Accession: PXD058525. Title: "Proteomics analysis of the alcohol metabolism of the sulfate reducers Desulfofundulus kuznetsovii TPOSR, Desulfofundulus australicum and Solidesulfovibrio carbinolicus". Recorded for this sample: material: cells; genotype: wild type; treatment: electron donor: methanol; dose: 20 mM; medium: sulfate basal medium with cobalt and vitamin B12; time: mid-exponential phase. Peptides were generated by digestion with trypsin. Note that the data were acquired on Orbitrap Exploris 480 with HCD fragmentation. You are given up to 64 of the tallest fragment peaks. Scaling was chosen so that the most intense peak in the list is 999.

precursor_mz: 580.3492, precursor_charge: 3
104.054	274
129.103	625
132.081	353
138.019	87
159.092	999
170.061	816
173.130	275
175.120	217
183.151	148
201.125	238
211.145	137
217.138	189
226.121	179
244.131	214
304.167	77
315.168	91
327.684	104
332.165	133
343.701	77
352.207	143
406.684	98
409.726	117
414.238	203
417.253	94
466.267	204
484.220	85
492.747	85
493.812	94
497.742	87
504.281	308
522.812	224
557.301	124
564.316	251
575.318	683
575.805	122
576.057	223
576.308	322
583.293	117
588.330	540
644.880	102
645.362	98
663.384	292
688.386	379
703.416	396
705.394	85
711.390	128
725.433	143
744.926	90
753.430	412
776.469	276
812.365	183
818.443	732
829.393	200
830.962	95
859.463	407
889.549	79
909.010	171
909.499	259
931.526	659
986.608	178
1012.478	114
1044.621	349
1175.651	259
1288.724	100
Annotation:
y1: 175.120
y2: 304.167
b6^2: 327.684
y3: 417.253
y8^2: 493.812
b5: 557.301
y4: 564.316
y5-H2O: 645.362
y5: 663.384
a7: 725.433
b7: 753.430
y6: 776.469
y7: 889.549
y8: 986.608
Best hit: TADRLPVPLLVFLER
How sure: strong
Mods: none | Elemental formula: C81H135N21O21 | Calculated monoisotopic mass: 1738.0141 Da | Precursor error: +6.7 ppm | Intensity explained: 16% | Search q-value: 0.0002 | Source protein: Histidine kinase (C3Y92_18395, A0A4P6I4Z7) | Residues: 74-88 | Residues the ladder does not order: T1-L5
Likely interfering peptide: WADKVGGDISIMLLDKASLER (4+), giving y4 504.281, y5 575.318, y6 703.416, y7 818.443, b8 829.393, y8 931.526, y10 1175.651